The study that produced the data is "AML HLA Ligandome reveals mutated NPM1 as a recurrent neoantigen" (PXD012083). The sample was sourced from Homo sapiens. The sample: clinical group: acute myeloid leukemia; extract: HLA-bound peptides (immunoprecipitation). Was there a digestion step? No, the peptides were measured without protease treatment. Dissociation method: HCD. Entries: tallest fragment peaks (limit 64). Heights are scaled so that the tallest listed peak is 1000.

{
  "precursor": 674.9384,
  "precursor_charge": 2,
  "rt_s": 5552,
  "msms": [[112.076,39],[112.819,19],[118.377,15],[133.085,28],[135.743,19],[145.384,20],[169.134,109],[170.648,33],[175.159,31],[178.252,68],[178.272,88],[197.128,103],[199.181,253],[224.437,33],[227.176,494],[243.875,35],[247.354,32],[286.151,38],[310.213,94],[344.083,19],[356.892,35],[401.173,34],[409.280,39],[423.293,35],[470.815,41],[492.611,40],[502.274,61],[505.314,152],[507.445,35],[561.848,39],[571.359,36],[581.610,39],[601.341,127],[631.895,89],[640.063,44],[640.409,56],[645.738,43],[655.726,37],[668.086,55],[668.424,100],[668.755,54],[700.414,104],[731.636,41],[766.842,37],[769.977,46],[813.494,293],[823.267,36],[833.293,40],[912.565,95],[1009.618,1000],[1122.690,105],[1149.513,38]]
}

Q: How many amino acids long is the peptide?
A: Residue count: 12.

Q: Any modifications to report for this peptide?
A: No.

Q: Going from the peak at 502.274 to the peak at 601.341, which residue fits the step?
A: The gap amounts to 99.067; the matching residue is valine (V) at residue mass 99.068.

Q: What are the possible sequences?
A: {"IIIPVLVVQAQR": 0.99}

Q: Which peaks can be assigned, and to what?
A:
502.274 → y4
601.341 → y5
700.414 → y6
813.494 → y7
912.565 → y8
1009.618 → y9
505.314 → y9^2
1122.690 → y10
561.848 → y10^2
227.176 → b2
286.151 → y2-NH3
199.181 → a2
169.134 → PV-CO internal
197.128 → PV internal
310.213 → IPV internal
409.280 → PVLV internal

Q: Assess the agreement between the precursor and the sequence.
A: Taking 674.9374 as the calculated m/z, the error equals +1.5 ppm.

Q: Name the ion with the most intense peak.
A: Identity of m/z 1009.618: y9 - the last 9 residues (PVLVVQAQR), charge 1+.

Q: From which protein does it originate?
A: Interferon-induced transmembrane protein 2 (IFITM2, Q01629), residues 121 to 132.

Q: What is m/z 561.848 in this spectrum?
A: m/z 561.848 is identified as y10^2, representing the last 10 residues (IPVLVVQAQR), charge 2+.